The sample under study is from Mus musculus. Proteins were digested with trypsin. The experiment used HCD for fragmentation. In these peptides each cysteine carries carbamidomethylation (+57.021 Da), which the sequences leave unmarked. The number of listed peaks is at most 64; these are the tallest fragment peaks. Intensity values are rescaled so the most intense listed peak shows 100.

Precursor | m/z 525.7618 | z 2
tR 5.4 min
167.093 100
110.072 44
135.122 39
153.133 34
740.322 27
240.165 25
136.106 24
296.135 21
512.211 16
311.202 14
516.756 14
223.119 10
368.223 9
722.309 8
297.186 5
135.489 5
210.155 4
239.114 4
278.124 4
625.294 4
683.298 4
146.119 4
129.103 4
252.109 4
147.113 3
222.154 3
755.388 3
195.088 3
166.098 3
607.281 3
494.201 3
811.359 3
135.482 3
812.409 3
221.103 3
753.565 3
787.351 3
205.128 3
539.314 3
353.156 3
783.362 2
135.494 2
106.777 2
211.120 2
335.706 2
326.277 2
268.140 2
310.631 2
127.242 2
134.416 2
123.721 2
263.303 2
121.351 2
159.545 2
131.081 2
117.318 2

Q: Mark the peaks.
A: 153.133 y1 +K[Label:13C(6)], 210.155 y2 +G, 311.202 y3 +T, 625.294 b5, 740.322 b6 +D, 135.122 y1-H2O, 136.106 y1-NH3, 607.281 b5-H2O, 722.309 b6-H2O, 516.756 p-H2O²⁺

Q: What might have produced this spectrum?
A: K[Label:13C(6)]METEDTGK[Label:13C(6)]
ID confidence: 98%

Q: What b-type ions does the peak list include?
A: b5 and b6.

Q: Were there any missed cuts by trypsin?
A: No, none.